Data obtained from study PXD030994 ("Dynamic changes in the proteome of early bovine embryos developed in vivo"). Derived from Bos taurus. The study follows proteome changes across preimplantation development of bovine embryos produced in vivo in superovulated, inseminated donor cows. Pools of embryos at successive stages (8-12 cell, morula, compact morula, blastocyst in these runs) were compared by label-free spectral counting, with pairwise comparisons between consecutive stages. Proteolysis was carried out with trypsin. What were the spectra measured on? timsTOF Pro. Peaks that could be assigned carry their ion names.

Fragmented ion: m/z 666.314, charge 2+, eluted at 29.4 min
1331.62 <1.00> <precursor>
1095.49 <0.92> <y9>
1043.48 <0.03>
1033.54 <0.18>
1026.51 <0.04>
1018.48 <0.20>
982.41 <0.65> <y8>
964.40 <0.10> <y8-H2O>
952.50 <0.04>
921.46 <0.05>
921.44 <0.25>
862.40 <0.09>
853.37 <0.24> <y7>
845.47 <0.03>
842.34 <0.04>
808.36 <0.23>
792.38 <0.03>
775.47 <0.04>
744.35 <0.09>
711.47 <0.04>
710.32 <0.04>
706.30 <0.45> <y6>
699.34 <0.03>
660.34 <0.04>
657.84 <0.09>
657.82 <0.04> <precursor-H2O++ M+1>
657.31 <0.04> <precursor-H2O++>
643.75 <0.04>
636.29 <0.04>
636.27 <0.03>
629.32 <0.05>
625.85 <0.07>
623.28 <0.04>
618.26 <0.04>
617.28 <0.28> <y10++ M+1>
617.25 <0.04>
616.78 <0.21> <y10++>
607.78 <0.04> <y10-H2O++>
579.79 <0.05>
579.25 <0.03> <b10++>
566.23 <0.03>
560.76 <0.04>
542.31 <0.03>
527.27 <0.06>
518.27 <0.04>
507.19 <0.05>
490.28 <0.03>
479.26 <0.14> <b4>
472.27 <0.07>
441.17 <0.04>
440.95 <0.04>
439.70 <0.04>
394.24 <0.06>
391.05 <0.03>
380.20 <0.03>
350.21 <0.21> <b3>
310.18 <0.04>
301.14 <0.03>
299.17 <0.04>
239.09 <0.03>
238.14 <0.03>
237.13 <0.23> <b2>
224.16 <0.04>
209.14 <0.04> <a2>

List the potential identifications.
VHIEFTEGEDR
P(correct): 0.99
Next best: n/a